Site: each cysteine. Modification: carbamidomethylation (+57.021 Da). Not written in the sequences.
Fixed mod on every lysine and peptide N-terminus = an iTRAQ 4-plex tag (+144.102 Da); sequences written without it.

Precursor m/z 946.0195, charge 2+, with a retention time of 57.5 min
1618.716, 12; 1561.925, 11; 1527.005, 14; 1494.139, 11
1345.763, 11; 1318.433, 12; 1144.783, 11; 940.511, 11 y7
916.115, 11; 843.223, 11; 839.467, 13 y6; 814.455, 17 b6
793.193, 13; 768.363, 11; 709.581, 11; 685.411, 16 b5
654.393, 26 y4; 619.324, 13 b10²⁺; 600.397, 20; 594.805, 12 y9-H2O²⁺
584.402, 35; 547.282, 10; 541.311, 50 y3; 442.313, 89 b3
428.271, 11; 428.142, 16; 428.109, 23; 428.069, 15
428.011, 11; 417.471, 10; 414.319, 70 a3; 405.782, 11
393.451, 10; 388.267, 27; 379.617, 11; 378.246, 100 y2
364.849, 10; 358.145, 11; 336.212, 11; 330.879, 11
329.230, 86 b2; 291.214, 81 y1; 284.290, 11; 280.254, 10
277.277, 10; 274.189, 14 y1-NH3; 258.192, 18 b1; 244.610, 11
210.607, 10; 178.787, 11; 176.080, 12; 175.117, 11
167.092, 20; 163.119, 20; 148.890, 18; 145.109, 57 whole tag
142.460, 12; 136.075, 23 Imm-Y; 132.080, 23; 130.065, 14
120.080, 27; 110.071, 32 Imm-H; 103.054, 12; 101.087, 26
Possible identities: {"LALWGEHTGQLYSK": 0.99}
Modified residues: only the fixed ones | Chemical formula: C82[13C]6H135N21[15N]2O23 | Mass error: +0.1 ppm | Source protein: Apolipoprotein B-100 (APOB, P04114) | Location: 1917-1930 | Observed mass: 1890.024 Da

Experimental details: Source species: Homo sapiens. Sample conditions: material: brain vessel tissue; groups in itraq mix: control and three intracranial aneurysm subgroups (pooled). For digestion, trypsin was used. Instrument used: LTQ Orbitrap. Fragmentation used: HCD.